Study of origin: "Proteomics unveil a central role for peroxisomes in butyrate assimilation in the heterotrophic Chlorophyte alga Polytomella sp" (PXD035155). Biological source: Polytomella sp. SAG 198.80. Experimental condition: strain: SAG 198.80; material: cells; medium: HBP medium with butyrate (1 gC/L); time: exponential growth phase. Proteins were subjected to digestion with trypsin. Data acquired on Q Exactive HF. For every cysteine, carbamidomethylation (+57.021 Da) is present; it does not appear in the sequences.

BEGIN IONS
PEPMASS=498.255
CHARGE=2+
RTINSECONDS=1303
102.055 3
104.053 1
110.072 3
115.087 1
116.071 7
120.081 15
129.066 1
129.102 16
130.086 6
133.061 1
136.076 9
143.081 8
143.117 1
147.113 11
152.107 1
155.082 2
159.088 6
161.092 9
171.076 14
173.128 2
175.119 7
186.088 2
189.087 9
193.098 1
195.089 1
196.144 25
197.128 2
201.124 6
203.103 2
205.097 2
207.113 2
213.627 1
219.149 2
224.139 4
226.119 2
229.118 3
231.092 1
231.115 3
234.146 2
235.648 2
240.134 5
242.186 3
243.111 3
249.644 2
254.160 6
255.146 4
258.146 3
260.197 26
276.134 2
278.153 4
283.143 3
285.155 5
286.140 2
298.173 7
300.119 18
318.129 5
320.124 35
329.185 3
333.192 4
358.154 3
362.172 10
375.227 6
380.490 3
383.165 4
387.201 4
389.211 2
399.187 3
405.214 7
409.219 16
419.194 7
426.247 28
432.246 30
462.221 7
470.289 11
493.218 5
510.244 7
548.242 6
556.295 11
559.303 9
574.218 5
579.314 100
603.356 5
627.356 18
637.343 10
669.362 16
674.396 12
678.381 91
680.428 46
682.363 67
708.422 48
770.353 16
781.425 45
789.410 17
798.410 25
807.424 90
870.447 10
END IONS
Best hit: STEVFGDLK
Match probability: 0.99
Mods: none
Chemical formula: C44H70N10O16
Backbone bonds with an ion: 7 of 8
Measured neutral mass: 994.495 Da
Specificity: one end was not made by the enzyme
What each peak is: 102.055 is immonium E; 120.081 is immonium F; 129.102 is y1-H2O+; 130.086 is y1-NH3+; 147.113 is y1+; 161.092 is a2+; 171.076 is b2-H2O+; 189.087 is b2+; 242.186 is y2-H2O+; 260.197 is y2+; 286.140 is internal GDL; 300.119 is b3-H2O+; 318.129 is b3+; 320.124 is internal FGD; 375.227 is y3+; 399.187 is b4-H2O+; 419.194 is internal VFGD; 432.246 is y4+; 579.314 is y5+; 678.381 is y6+; 789.410 is y7-H2O+; 807.424 is y7+